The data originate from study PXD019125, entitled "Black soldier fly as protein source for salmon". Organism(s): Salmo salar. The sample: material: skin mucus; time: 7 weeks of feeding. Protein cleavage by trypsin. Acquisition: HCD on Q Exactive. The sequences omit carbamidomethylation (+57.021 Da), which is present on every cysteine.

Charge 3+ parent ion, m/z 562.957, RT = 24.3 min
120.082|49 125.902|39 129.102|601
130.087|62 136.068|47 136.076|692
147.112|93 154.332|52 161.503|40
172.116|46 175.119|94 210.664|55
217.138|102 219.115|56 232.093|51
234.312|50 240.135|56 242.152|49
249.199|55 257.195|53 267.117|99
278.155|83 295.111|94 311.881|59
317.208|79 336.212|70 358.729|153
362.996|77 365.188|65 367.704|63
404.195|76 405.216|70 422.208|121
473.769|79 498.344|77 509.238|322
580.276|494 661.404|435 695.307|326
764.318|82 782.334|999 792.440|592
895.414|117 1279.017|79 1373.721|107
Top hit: KKGALYMISDASGSMK [0.99]
Modified residues: none
Chemical formula: C72H123N19O23S2
Theoretical neutral mass: 1685.8481 Da
Bonds covered: 12 of 15
Assigned peaks:
ion	m/z
b2++	129.102
y1-NH3	130.087
imm. Y	136.076
y1	147.112
SGS internal	232.093
GAL internal	242.152
b2	257.195
YM-CO internal	267.117
y2	278.155
YM internal	295.111
y3	365.188
y4-H2O	404.195
GALY internal	405.216
y4	422.208
b5	498.344
y5	509.238
y6	580.276
b6	661.404
y7	695.307
y8-H2O	764.318
y8	782.334
b7	792.440
y9	895.414